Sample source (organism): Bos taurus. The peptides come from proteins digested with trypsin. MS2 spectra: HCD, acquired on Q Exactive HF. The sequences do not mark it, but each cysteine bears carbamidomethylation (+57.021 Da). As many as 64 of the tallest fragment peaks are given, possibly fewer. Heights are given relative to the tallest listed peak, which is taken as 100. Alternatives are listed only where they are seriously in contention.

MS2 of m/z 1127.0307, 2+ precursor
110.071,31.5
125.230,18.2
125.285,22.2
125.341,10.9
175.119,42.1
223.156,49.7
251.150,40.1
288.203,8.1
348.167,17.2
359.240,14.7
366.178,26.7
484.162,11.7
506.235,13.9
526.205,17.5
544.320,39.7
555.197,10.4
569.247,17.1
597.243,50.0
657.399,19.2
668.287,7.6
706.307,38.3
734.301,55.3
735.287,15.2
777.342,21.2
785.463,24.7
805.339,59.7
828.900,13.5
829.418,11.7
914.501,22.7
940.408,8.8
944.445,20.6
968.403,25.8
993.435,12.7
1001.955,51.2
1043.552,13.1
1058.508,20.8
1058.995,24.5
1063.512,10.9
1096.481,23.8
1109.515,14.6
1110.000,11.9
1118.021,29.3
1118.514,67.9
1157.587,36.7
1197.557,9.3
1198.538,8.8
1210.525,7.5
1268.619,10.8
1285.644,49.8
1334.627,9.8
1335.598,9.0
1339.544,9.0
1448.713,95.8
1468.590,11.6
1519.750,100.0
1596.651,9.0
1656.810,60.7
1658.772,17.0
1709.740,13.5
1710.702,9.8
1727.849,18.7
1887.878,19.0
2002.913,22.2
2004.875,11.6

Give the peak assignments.
mz,ion
110.07,Imm-H
175.12,y1
223.16,a2
251.15,b2
288.20,y2
348.17,b3-18
359.24,y3
366.18,b3
484.16,internal DCAH
526.21,b4
544.32,y5
569.25,a5
597.24,b5
657.40,y6
706.31,a6
734.30,b6
777.34,a7
785.46,y7
805.34,b7
828.90,y14^2
914.50,y8
940.41,a8
944.45,y16^2
968.40,b8
993.44,y17-17^2
1001.96,y17^2
1043.55,y9
1058.51,y18^2
1096.48,b9
1118.02,parent-18^2
1118.51,parent-17^2
1157.59,y10
1210.53,b10
1268.62,y11-17
1285.64,y11
1339.54,b11
1448.71,y12
1468.59,b12
1519.75,y13
1596.65,b13
1656.81,y14
1709.74,b14
1727.85,y15
1887.88,y16
2002.91,y17

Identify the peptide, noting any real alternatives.
HIDCAHAYQNEEQIGQAIR
Reliability: high, 99%
Next best: none close